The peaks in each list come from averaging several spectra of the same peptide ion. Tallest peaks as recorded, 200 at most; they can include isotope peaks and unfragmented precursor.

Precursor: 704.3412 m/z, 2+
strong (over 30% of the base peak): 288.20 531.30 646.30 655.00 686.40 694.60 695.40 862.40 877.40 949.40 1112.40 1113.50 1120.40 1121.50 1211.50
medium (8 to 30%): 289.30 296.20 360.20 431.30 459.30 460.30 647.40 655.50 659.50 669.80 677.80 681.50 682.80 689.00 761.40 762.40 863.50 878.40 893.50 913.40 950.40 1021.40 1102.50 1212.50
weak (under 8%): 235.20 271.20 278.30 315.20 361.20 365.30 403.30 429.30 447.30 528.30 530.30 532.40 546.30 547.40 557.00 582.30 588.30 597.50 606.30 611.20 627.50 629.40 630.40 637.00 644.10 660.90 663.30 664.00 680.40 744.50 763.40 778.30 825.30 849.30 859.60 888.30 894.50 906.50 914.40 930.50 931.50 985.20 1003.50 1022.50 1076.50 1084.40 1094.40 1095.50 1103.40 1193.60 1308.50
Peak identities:
288.20 → y2+
403.30 → y3+
460.30 → y4+
531.30 → y5+
646.30 → y6+
761.40 → y7+
862.40 → y8+
949.40 → y9+
1112.40 → y10+
1211.50 → y11+
606.30 → y11++
655.00 → y12++
296.20 → b3+
459.30 → b4+
546.30 → b5+
762.40 → b7+
877.40 → b8+
1120.40 → b11+
271.20 → y2-NH3+
1094.40 → y10-H2O+
1193.60 → y11-H2O+
278.30 → b3-H2O+
528.30 → b5-H2O+
930.50 → b9-H2O+
1102.50 → b11-H2O+
431.30 → a4+
532.40 → y5+ iso1
763.40 → b7+ iso1
863.50 → y8+ iso1
878.40 → b8+ iso1
950.40 → y9+ iso1
1103.40 → b11-H2O+ iso1
1113.50 → y10+ iso1
1121.50 → b11+ iso1
1212.50 → y11+ iso1
Top hit: VPVYSTDDAGDLR (0.99)
Cleavages seen: 11 of 12

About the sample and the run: Species: Schizosaccharomyces pombe. Fragmentation type: CID. Fragment tolerance: 0.5 m/z.